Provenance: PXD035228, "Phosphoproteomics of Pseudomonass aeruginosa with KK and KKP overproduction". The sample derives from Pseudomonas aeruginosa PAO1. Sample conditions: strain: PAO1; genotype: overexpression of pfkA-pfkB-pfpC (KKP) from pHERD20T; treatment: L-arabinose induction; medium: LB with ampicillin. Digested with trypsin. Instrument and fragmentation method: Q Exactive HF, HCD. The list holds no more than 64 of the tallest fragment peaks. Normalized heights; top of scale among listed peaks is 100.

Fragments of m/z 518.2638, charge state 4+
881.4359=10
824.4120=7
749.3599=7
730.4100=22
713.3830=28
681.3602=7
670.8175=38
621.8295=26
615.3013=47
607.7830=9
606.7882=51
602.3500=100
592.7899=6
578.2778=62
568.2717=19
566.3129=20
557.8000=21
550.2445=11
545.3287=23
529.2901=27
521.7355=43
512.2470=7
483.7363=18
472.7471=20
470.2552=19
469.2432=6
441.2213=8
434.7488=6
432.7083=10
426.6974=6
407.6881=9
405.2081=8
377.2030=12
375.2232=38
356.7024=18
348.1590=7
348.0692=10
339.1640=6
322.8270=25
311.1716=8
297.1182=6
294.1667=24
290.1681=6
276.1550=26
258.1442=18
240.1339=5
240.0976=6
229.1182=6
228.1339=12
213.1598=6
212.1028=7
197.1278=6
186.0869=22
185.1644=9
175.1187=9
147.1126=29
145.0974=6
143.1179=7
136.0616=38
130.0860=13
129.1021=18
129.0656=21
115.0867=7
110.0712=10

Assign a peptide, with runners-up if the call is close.
RHT(ph)KPNPMLGQQGGIVEK (confident, 99%)

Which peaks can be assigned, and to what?
110.07,immonium H
129.10,y1-H2O+
130.09,y1-NH3+
147.11,y1+
185.16,internal IV-CO
186.09,internal GQ
212.10,internal PN
213.16,internal IV
228.13,internal GGI
229.12,internal VE
258.14,y2-H2O+
276.16,y2+
294.17,b2+
348.16,b8+++
356.70,y7-H2O++
375.22,y3+
377.20,b3-H3PO4+
407.69,b6++
472.75,b8-H3PO4++
521.74,b8++
529.29,b9-H3PO4++
545.33,y5+
557.80,b10-H3PO4++
578.28,b9++
602.35,y6+
606.79,b10++
621.83,b11-H3PO4++
670.82,b11++
713.38,y7-NH3+
730.41,y7+

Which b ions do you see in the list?
b2, b6, b8, b9, b10 and b11.

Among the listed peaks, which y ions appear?
y1, y2, y3, y5, y6 and y7.